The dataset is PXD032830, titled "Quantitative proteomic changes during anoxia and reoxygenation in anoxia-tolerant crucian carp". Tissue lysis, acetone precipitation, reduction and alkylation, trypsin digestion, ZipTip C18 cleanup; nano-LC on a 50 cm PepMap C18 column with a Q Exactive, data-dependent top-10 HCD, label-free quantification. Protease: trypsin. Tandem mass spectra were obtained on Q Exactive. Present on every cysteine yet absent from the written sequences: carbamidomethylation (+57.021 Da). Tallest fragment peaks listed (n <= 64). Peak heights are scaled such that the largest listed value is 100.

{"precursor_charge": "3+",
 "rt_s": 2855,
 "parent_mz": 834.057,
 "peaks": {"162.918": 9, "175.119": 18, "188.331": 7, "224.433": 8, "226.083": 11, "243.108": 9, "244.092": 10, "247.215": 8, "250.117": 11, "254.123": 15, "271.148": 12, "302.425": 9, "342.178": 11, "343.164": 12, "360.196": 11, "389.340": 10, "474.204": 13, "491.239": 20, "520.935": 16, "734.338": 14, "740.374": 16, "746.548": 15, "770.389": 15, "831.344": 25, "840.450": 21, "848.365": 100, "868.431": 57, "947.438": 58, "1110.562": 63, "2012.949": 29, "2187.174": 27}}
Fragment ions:
175.119  y1
226.083  int. EN-H2O
243.108  int. NQ
244.092  int. EN
254.123  b2-NH3
271.148  b2
342.178  int. LNN
360.196  y3
474.204  y4-NH3
491.239  y4
734.338  y6
740.374  b6
831.344  y7-NH3
848.365  y7
868.431  b7
947.438  y8
1110.562  b9
Candidate sequences:
1. NRLNNQQLEAENEVNNEMANR [high]
Molecular formula: C98H162N36O39S | Theoretical neutral mass: 2499.1521 Da | Bonds covered: 10 of 20 | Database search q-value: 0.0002 | Precursor neutral mass: 2499.149 Da